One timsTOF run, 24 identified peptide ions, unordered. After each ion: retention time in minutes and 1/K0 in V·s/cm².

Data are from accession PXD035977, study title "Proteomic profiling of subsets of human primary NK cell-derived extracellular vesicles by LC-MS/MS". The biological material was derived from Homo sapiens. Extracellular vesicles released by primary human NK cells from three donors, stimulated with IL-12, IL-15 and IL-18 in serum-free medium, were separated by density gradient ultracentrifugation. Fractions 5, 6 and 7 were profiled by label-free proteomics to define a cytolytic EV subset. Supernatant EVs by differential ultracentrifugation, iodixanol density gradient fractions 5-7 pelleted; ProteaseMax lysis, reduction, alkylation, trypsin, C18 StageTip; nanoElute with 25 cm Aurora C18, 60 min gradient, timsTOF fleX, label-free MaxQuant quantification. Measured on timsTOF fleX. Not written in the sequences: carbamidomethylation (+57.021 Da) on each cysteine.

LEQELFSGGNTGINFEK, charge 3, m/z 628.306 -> 1/K0 0.941, RT 33.3 min
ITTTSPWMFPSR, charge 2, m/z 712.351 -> 1/K0 0.977, RT 32.3 min
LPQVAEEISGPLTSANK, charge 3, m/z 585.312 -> 1/K0 0.885, RT 32.5 min
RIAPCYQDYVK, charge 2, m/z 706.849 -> 1/K0 0.995, RT 17.0 min
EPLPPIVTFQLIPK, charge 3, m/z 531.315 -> 1/K0 0.858, RT 53.3 min
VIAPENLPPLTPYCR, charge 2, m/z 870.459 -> 1/K0 1.090, RT 34.8 min
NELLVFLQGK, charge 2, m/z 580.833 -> 1/K0 0.937, RT 49.0 min
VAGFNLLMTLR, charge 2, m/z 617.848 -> 1/K0 0.927, RT 46.3 min
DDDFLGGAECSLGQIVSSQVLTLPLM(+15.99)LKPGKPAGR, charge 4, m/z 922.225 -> 1/K0 1.073, RT 58.3 min
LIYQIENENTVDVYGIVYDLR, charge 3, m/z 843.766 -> 1/K0 1.089, RT 53.8 min
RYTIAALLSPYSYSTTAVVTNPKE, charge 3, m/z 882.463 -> 1/K0 0.968, RT 42.4 min
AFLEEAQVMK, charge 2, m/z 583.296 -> 1/K0 0.895, RT 25.1 min
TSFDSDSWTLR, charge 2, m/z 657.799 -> 1/K0 0.944, RT 27.9 min
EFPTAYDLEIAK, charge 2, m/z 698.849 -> 1/K0 0.964, RT 33.9 min
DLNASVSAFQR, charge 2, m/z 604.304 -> 1/K0 0.898, RT 23.8 min
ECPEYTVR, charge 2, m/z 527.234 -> 1/K0 0.857, RT 10.5 min
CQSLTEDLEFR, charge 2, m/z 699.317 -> 1/K0 0.981, RT 28.2 min
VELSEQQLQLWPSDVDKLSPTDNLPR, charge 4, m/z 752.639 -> 1/K0 0.946, RT 45.4 min
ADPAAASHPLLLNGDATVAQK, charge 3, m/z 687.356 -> 1/K0 0.971, RT 22.8 min
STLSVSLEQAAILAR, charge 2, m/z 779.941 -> 1/K0 1.033, RT 39.3 min
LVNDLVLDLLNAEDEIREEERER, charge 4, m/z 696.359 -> 1/K0 0.925, RT 53.9 min
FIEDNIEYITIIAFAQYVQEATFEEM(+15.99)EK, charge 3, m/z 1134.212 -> 1/K0 1.258, RT 65.3 min
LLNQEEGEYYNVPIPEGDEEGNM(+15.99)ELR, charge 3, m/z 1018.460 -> 1/K0 1.050, RT 35.7 min
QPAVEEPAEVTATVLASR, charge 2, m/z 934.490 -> 1/K0 1.133, RT 33.7 min